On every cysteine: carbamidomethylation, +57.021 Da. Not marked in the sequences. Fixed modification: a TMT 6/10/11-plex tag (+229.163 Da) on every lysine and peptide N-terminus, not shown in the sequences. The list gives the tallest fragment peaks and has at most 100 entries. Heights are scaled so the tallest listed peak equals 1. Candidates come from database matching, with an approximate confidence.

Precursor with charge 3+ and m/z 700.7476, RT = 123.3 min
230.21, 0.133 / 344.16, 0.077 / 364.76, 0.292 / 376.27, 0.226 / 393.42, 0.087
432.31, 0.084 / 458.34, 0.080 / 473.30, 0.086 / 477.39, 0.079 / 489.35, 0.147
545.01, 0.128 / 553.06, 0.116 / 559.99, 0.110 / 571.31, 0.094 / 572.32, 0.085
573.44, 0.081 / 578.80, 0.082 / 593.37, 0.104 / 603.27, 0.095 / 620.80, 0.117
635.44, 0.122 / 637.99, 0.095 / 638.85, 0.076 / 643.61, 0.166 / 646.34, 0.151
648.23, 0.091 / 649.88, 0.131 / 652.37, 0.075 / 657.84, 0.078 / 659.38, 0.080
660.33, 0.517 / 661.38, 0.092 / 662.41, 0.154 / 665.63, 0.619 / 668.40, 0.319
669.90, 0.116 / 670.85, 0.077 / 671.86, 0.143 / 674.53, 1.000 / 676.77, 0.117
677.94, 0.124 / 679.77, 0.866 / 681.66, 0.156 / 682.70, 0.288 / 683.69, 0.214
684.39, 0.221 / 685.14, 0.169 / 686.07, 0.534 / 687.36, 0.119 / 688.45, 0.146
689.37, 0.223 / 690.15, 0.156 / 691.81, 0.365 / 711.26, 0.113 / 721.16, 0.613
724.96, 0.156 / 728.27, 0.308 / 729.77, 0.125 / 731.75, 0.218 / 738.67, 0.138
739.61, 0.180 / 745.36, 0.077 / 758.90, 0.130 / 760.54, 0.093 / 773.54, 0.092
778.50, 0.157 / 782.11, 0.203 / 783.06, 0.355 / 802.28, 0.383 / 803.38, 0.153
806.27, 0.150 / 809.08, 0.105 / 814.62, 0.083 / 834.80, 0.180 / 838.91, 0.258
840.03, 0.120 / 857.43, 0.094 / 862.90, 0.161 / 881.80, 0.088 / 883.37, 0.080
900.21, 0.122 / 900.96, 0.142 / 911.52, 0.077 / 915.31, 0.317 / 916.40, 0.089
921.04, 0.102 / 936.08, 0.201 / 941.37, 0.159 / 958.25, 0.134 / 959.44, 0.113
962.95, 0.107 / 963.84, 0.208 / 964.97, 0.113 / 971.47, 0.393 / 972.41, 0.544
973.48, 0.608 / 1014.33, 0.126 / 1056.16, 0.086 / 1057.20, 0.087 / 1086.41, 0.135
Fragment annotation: 728.27: y(4), 857.43: y(5), 1086.41: y(7), 593.37: y(8)^2+, 649.88: y(9)^2+, 721.16: y(11)^2+, 778.50: y(12)^2+, 834.80: y(13)^2+, 660.33: b(4), 802.28: b(6), 915.31: b(7), 458.34: b(7)^2+, 1014.33: b(8), 661.38: b(4) 13C, 803.38: b(6) 13C, 916.40: b(7) 13C
Ranking:
#1 AMLDAALVQTEPVKR, probability 0.99
Elemental formula: C87[13C]8H164N22[15N]2O26S; Calculated monoisotopic mass: 2099.2178 Da; Bonds covered: 8 of 14; Protein: Pleckstrin homology domain-containing family A member 5 (PLEKHA5, Q9HAU0); Residues: 262-276; Protein's organism: Homo sapiens; Neutral mass: 2099.221 Da; Order taken from the database: A1-M2, Q9-T10, P12-R15

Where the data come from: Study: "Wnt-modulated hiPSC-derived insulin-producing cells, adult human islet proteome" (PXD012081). In terms of species, the sample is from Homo sapiens. Experimental condition: run type: fraction series; material: hiPSC-derived pancreatic endocrine cells and adult pancreatic islets (mixed in TMT pool); extract: basic pH reversed-phase peptide fraction. The digestion used trypsin. Spectra were recorded on Orbitrap Fusion using CID fragmentation. MS2 resolution: low (0.5 m/z tolerance).